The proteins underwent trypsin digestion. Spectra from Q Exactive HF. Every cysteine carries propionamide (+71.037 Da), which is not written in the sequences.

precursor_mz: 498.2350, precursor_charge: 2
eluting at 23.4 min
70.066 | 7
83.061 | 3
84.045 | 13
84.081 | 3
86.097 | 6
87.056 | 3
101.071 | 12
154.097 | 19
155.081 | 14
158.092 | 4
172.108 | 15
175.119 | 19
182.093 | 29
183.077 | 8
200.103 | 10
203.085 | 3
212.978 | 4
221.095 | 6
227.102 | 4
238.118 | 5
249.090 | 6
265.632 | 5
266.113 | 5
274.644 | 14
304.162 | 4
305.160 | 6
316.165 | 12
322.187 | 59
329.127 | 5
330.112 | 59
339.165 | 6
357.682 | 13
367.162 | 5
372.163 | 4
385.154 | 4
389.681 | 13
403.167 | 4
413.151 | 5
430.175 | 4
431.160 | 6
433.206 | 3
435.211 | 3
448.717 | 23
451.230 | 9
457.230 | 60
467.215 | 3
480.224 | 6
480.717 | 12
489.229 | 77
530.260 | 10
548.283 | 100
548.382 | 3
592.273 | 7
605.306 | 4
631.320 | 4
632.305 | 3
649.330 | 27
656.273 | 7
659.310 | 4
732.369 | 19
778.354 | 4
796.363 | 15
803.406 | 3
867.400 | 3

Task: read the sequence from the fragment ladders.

The precursor at m/z 498.2350 with charge 2+ has a neutral mass of 994.455 Da.

From a start of water plus a proton (19.018), the y ions read from the C-terminal end:
y1 175.119: +156.101 = R
y2 322.187: +147.068 = F
y3 451.230: +129.043 = E
y4 548.283: +97.053 = P
y5 649.330: +101.047 = T
y6 796.363: +147.033 = M(+15.99)
y7 867.400: +71.037 = A
Last y ion to whole peptide (MH+): 128.06 = Q

Matched to QAM[+15.9949]TPEFR, 994.454 Da calc.

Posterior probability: 0.99
Peak annotations: [(175.119, "y1 +R"), (322.187, "y2 +F"), (451.230, "y3 +E"), (548.283, "y4 +P"), (274.644, "y4^2"), (649.330, "y5 +T"), (796.363, "y6 +M[+15.9949]"), (867.400, "y7 +A"), (200.103, "b2 +QA"), (158.092, "y1-NH3"), (305.160, "y2-NH3"), (631.320, "y5-H2O"), (632.305, "y5-NH3"), (316.165, "y5-H2O^2"), (732.369, "y6-CH4SO"), (778.354, "y6-H2O"), (389.681, "y6-H2O^2"), (803.406, "y7-CH4SO"), (182.093, "b2-H2O"), (183.077, "b2-NH3"), (329.127, "b3-H2O"), (330.112, "b3-NH3"), (430.175, "b4-H2O"), (431.160, "b4-NH3"), (656.273, "b6-H2O"), (101.071, "a1"), (172.108, "a2"), (489.229, "prec-H2O^2"), (221.095, "M[+15.9949]T-CO internal"), (227.102, "PE internal"), (249.090, "M[+15.9949]T internal"), (70.066, "immonium P"), (84.045, "immonium E-H2O")]